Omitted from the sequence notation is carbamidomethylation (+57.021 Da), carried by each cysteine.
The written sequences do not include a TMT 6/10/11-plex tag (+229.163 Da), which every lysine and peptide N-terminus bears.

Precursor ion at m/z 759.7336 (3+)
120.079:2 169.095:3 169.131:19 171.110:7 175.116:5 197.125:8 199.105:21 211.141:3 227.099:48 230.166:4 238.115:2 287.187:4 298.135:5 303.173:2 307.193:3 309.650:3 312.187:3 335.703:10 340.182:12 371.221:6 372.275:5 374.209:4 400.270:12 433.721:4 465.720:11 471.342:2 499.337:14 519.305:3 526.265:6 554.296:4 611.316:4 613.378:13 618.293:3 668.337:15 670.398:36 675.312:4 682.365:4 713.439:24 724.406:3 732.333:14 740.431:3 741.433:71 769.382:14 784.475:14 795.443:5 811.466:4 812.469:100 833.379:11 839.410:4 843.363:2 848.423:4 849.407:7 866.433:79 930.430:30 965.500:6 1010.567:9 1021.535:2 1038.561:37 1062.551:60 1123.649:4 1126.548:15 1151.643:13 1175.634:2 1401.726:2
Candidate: GIVNGAAPELPVPTGGPM[Oxidation]AGAR
Confidence in the match: 0.99
Modified residues: oxidation on M18; Elemental formula: C96[13C]4H166N27[15N]O30S; Precursor mass error: -15.8 ppm; Share of listed intensity explained: 93%; Backbone bonds with an ion: 17 of 21; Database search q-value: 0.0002; Precursor neutral mass: 2276.179 Da; Order taken from the database: P8-E9, P11-V12, P17-M18, G20-A21
Peaks accounted for: 812.47 is b7, 866.43 is y10-CH4SO, 741.43 is b6, 1062.55 is y12-CH4SO, 227.10 is internal-PE, 1038.56 is b9, 670.40 is b5, 930.43 is y10, 713.44 is a6, 199.11 is internal-PT, 169.13 is internal-PV-CO, 1126.55 is y12, 668.34 is y8-CH4SO, 499.34 is b3, 784.48 is a7, 732.33 is y8, 769.38 is y9-CH4SO, 1151.64 is b10, 613.38 is b4, 400.27 is b2, 340.18 is internal-PEL, 833.38 is y9, 465.72 is y10²⁺, 1010.57 is a9, 197.13 is internal-PV, 171.11 is internal-PT-CO, 965.50 is y11-CH4SO, 175.12 is y1, 372.28 is a2, 298.14 is internal-APE, 795.44 is b7-NH3, 611.32 is y13-H2O²⁺, 1123.65 is a10, 433.72 is y10-CH4SO²⁺, 554.30 is y6-CH4SO, 374.21 is y4, 230.17 is intact tag, 287.19 is b1, 675.31 is y7, 724.41 is b6-NH3, 211.14 is internal-LP, 169.10 is internal-AP, 618.29 is y6, 309.65 is y6²⁺, 1401.73 is y15-CH4SO, 1175.63 is y13-CH4SO, 1021.54 is b9-NH3, 303.17 is y3, 471.34 is a3

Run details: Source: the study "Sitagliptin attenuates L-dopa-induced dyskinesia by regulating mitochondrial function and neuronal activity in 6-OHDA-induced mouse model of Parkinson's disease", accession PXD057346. The biological source of the sample is Mus musculus. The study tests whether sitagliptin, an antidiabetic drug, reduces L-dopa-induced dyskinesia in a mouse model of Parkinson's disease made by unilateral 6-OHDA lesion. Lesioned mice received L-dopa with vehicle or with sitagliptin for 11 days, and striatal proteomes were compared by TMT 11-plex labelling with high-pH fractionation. Experimental condition: run type: fraction series; material: striatum; mixed conditions: vehicle + L-dopa and sitagliptin + L-dopa; fraction: fraction 07. Proteins were subjected to digestion with trypsin. MS/MS on Orbitrap Exploris 240, fragmentation by HCD.